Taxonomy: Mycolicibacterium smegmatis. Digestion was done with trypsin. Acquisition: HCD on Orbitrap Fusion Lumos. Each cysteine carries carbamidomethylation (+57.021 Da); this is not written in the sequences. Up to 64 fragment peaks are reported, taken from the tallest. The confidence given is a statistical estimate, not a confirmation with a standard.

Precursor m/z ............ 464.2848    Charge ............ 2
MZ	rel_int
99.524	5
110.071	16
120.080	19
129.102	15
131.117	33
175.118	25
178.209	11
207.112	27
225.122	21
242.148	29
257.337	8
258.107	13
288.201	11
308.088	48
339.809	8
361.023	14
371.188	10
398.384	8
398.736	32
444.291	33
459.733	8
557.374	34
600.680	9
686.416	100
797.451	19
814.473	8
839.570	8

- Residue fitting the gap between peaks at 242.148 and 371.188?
  The spacing of 129.040 matches glutamate (E), whose residue mass is 129.043.

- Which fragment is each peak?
  y1+ +R: 175.118
y2+ +I: 288.201
y4+ +GV: 444.291
y5+ +I: 557.374
y6+ +E: 686.416
y7+ +Q: 814.473
b2+ +LQ: 242.148
b3+ +E: 371.188
y7-NH3+: 797.451
y7-H2O++: 398.736
b2-NH3+: 225.122
int. QE: 258.107

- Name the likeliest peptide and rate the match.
  #1 LQEIGVIR | 99%

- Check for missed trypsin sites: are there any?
  No site was missed.

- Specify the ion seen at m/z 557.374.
  The peak at m/z 557.374 is y5+: the last 5 residues (IGVIR), charge 1+.